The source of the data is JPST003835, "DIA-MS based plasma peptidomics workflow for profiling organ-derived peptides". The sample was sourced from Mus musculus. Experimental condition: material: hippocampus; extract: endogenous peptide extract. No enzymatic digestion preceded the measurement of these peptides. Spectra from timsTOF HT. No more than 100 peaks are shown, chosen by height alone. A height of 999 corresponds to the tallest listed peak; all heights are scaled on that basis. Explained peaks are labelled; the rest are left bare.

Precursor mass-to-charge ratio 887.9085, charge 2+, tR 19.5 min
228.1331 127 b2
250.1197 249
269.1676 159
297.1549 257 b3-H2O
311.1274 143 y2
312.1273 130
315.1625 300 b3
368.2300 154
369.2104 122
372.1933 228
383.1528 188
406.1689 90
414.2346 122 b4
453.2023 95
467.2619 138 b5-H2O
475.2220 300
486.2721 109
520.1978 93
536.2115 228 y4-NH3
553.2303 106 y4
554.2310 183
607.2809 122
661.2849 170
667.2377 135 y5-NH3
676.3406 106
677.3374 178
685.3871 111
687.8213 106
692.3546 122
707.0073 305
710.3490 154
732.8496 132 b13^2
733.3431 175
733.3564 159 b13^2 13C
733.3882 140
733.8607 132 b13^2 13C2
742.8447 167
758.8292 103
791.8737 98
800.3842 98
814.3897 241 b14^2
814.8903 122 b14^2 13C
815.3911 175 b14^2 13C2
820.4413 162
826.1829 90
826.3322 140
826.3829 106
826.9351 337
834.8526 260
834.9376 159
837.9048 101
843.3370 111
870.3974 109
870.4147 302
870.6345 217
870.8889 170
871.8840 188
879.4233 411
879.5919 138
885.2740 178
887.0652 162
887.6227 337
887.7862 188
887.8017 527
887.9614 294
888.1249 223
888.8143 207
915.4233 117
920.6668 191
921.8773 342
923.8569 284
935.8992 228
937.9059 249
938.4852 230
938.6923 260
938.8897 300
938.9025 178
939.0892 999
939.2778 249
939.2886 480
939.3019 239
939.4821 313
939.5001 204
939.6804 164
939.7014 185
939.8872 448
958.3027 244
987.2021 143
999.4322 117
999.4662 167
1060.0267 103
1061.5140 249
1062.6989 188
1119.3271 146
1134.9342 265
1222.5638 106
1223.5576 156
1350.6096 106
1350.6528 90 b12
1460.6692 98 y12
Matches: {"LNSVAYERSAMQNYE": 0.90}
Modified residues: none
Explained intensity: 14%
Cleavages seen: 7 of 14
Source protein: Protachykinin-1 (Tac1, P41539)
Observed mass: 1773.802 Da
Order not shown by the fragments: L1-N2, A5-M11